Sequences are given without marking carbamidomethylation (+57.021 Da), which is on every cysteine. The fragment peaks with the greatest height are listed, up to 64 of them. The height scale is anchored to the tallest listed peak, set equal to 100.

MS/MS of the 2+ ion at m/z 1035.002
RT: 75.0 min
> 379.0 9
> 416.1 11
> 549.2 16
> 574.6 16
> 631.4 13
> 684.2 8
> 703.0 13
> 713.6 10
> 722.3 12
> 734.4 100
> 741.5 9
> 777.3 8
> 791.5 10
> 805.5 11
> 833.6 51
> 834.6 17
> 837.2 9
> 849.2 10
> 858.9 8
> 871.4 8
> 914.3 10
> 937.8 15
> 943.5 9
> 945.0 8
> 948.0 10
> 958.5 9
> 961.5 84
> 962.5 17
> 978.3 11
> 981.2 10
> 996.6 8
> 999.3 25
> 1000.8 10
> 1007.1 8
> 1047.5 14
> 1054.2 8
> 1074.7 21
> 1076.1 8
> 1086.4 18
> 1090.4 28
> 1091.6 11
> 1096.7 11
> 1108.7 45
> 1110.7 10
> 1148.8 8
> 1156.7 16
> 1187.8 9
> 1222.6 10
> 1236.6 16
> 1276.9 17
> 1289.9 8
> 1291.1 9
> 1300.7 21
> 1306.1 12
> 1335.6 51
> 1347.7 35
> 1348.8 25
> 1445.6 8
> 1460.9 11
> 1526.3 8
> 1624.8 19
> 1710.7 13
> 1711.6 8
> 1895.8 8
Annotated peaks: 574.6 y5; 722.3 b6; 734.4 y6; 833.6 y7; 834.6 y7 M+1; 943.5 y8-H2O; 961.5 y8; 962.5 y8 M+1; 1074.7 y9; 1090.4 b9-H2O; 1108.7 b9; 1187.8 y10; 1236.6 b10; 1335.6 b11; 1347.7 y11; 1348.8 y11 M+1; 1460.9 y12; 1710.7 b14; 1711.6 b14 M+1
Best match: (ac)-TSAFCICLLQVCQSALR
Certainty: good, 85%
Elemental formula: C87H145N25O27S3 | Intensity explained: 53% | Backbone bonds with an ion: 9 of 16 | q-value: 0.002 | Source protein: Probable eukaryotic initiation factor 4A (TCDM_08391, V5ASE8) | Residues: 74-90 | Precursor neutral mass: 2067.989 Da

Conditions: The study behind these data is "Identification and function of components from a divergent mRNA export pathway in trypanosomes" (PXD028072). The sample was taken from Trypanosoma cruzi Dm28c. The study looks for protein interactors of the mRNA export factors TcSub2 and TceIF4AIII in Trypanosoma cruzi, to find new parts of the trypanosome mRNA maturation and export machinery. Each bait purification is paired with a wild-type control purification. Conditions of this sample: strain: Dm28c; treatment: pull-down bait TceIF4AIII. Enzyme used for proteolysis: trypsin. These spectra were measured on LTQ Orbitrap XL ETD. Fragment m/z values are accurate only to about 0.5.